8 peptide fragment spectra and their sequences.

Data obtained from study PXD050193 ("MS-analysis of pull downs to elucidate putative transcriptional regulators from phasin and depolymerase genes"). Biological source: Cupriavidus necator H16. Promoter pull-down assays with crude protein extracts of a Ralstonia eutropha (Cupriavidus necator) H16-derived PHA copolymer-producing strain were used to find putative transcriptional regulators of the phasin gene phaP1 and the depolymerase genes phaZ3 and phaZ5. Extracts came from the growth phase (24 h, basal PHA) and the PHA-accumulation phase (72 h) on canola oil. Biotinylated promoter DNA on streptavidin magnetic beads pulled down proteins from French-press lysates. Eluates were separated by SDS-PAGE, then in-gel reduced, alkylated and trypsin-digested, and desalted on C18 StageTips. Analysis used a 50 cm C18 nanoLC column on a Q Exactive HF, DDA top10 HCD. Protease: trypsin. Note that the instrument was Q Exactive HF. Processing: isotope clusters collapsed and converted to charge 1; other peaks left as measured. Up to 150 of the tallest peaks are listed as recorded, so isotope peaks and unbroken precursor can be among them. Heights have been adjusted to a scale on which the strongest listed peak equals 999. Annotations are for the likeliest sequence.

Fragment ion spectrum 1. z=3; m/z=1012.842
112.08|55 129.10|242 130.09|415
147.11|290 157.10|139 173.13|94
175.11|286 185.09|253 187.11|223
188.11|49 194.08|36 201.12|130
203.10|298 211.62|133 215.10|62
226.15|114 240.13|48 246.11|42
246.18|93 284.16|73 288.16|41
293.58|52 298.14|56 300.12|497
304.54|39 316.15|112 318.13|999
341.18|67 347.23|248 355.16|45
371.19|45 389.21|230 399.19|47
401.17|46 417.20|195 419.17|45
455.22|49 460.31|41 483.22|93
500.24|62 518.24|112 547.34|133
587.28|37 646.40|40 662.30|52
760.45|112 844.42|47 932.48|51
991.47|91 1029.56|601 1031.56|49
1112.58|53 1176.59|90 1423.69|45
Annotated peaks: y1 at 147.11 | y2 at 246.18 | y3 at 347.23 | y4 at 460.31 | y5 at 547.34 | y6 at 646.40 | y7 at 760.45 | y10 at 1029.56 | y11 at 1176.59 | b2 at 203.10 | b3 at 318.13 | b4 at 417.20 | b5 at 518.24 | b7 at 662.30 | y1-H2O at 129.10 | y1-NH3 at 130.09 | b2-H2O at 185.09 | b3-H2O at 300.12 | b4-H2O at 399.19 | b5-H2O at 500.24 | a2 at 175.11 | a4 at 389.21 | int. VT-CO at 173.13 | int. VS at 187.11 | int. VT at 201.12 | int. DV at 215.10 | int. PK at 226.15 | int. TGS at 246.11 | int. TDV-H2O at 298.14 | int. TDV at 316.15 | int. PKD at 341.18 | int. PGDNV at 483.22 | int. VS 13C at 188.11
Proposed sequence: TTDVTGSIELPKDKEM[+15.9949]VM[+15.9949]PGDNVSITVK - 99%

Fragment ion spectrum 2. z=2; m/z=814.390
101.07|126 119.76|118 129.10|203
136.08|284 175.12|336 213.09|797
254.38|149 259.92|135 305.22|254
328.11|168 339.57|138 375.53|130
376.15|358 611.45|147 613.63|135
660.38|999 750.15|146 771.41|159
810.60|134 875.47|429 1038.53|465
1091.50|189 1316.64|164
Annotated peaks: y1 at 175.12 | y6 at 660.38 | y8 at 875.47 | y9 at 1038.53 | y11 at 1316.64 | y7-NH3 at 771.41 | int. DP at 213.09 | int. DPD at 328.11 | int. PDY at 376.15 | Imm-Q at 101.07 | Imm-Y at 136.08
Proposed sequence: VDPDYYSQPGALFR - 90%

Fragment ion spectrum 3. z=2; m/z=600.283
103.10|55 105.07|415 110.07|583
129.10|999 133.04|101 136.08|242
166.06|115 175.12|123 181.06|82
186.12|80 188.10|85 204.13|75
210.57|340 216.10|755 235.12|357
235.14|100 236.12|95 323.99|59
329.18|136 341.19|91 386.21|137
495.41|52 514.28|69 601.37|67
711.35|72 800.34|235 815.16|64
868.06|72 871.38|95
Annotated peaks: y1 at 175.12 | y6 at 711.35 | y7 at 871.38 | b2 at 216.10 | b3 at 329.18 | a2 at 188.10 | Imm-H at 110.07 | Imm-C(cam) at 133.04
Proposed sequence: TNLC[+57.0215]HNAVDR - 90%

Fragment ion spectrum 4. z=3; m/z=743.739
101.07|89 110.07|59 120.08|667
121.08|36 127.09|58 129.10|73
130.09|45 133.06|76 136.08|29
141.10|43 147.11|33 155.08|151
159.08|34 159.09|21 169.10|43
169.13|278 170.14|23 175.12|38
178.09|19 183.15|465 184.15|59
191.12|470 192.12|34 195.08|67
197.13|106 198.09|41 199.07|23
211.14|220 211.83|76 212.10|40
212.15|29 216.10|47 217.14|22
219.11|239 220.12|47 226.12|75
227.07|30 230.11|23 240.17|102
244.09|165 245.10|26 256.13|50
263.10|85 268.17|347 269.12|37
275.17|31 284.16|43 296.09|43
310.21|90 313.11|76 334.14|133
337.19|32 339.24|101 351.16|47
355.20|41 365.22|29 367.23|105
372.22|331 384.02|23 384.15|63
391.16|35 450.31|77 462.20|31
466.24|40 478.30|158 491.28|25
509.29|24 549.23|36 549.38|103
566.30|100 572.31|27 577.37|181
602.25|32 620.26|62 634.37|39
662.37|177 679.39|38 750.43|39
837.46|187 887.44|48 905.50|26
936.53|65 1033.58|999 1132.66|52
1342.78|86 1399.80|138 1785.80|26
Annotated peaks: y1 at 147.11 | y2 at 275.17 | y3 at 372.22 | y4 at 509.29 | y5 at 566.30 | y6 at 679.39 | y7 at 750.43 | y8 at 837.46 | y9 at 936.53 | y10 at 1033.58 | y13 at 1342.78 | y14 at 1399.80 | b2 at 219.11 | b3 at 334.14 | b4 at 462.20 | b5 at 549.23 | b6 at 620.26 | y1-H2O at 129.10 | y1-NH3 at 130.09 | y3-NH3 at 355.20 | y6-NH3 at 662.37 | b6-H2O at 602.25 | a2 at 191.12 | int. GP-CO at 127.09 | int. AP-CO at 141.10 | int. GP at 155.08 | int. SA at 159.08 | int. AP at 169.10 | int. VP-CO at 169.13 | int. PI-CO at 183.15 | int. VP at 197.13 | int. QS-H2O at 198.09 | int. PI at 211.14 | int. QS at 216.10 | int. PQ at 226.12 | int. DQ at 244.09 | int. SAP at 256.13 | int. FD at 263.10 | int. PIG at 268.17 | int. PVS at 284.16 | int. PIV at 310.21 | int. PIGP at 365.22 | int. GPIV at 367.23 | int. FDQ at 391.16 | int. PIGPI at 478.30 | int. PIGPIV at 577.37 | Imm-Q at 101.07 | Imm-H at 110.07 | Imm-F at 120.08 | Imm-F 13C at 121.08 | int. VP-CO 13C at 170.14 | int. PI-CO 13C at 184.15 | a2 13C at 192.12 | int. PI 13C at 212.15 | b2 13C at 220.12 | int. DQ 13C at 245.10
Proposed sequence: AFDQSAPIGPIVPVSAIGHPQK - 99%

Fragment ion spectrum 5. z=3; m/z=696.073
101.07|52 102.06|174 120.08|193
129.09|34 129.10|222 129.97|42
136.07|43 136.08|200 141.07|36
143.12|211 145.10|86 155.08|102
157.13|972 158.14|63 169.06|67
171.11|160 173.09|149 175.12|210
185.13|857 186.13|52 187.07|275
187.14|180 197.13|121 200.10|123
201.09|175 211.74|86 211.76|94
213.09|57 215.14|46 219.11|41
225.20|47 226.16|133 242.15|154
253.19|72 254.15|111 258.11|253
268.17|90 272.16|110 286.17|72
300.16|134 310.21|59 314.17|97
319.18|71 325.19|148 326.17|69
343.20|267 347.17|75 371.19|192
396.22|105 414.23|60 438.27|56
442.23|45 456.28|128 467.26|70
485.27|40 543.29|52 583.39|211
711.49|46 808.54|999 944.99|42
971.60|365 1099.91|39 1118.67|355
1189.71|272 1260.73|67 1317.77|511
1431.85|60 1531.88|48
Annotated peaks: y1 at 175.12 | y5 at 583.39 | y6 at 711.49 | y7 at 808.54 | y8 at 971.60 | y9 at 1118.67 | y10 at 1189.71 | y11 at 1260.73 | y12 at 1317.77 | y14 at 1531.88 | b2 at 185.13 | b3 at 314.17 | b4 at 371.19 | a2 at 157.13 | a3 at 286.17 | a4 at 343.20 | int. GI-CO at 143.12 | int. AT-CO at 145.10 | int. AT-H2O at 155.08 | int. EG-H2O at 169.06 | int. GI at 171.11 | int. AT at 173.09 | int. EG at 187.07 | int. TI-CO at 187.14 | int. PV at 197.13 | int. GAA at 200.10 | int. AE at 201.09 | int. TI at 215.14 | int. AF at 219.11 | int. PK at 226.16 | int. GIA at 242.15 | int. TIG-H2O at 254.15 | int. AEG at 258.11 | int. TIG at 272.16 | int. EGI at 300.16 | int. PVI at 310.21 | int. GAAF at 347.17 | Imm-E at 102.06 | Imm-F at 120.08 | Imm-Y at 136.08 | a2 13C at 158.14 | b2 13C at 186.13
Proposed sequence: LAEGIATIGAAFYPKPVIVR - 99%

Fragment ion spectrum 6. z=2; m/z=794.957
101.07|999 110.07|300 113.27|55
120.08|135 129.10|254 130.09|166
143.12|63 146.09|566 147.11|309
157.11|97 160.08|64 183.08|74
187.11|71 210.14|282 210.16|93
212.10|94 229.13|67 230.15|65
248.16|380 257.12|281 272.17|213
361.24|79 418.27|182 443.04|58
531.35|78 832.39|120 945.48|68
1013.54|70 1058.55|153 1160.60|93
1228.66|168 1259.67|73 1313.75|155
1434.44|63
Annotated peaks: y1 at 147.11 | y2 at 248.16 | y3 at 361.24 | y4 at 418.27 | y5 at 531.35 | b7 at 832.39 | b8 at 945.48 | b9 at 1058.55 | b11 at 1228.66 | y1-H2O at 129.10 | y1-NH3 at 130.09 | y2-H2O at 230.15
Proposed sequence: RPATYENLLLGITK - 99%

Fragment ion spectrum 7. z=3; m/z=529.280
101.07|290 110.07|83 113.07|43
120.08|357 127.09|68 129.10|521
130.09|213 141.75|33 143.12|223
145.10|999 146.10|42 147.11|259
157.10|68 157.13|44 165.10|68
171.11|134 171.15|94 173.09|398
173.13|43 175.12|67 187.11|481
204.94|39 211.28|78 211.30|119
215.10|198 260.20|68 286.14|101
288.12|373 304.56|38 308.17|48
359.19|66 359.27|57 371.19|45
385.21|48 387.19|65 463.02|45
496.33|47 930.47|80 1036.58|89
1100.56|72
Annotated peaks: y1 at 147.11 | y2 at 260.20 | y3 at 359.27 | y4 at 496.33 | y8 at 930.47 | b2 at 173.09 | b3 at 288.12 | b4 at 387.19 | y1-H2O at 129.10 | y1-NH3 at 130.09 | y10-CH4SO at 1036.58 | a2 at 145.10 | a4 at 359.19 | int. GL-CO at 143.12 | int. VG at 157.10 | int. GL at 171.11 | int. DV-CO at 187.11 | int. DV at 215.10 | int. ADV at 286.14 | int. AHV at 308.17 | int. DVVG at 371.19 | int. ADVV at 385.21 | Imm-H at 110.07 | a2 13C at 146.10
Proposed sequence: TADVVGLDTM[+15.9949]AHVIK - 99%

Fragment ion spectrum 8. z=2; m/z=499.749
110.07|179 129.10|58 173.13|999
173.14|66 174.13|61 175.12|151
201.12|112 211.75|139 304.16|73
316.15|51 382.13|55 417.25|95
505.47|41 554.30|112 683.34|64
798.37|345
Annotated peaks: y1 at 175.12 | y2 at 304.16 | y3 at 417.25 | y4 at 554.30 | y5 at 683.34 | y6 at 798.37 | b2 at 201.12 | b3 at 316.15 | a2 at 173.13 | int. DEH at 382.13 | Imm-H at 110.07 | a2 13C at 174.13
Proposed sequence: SLDEHLER - 99%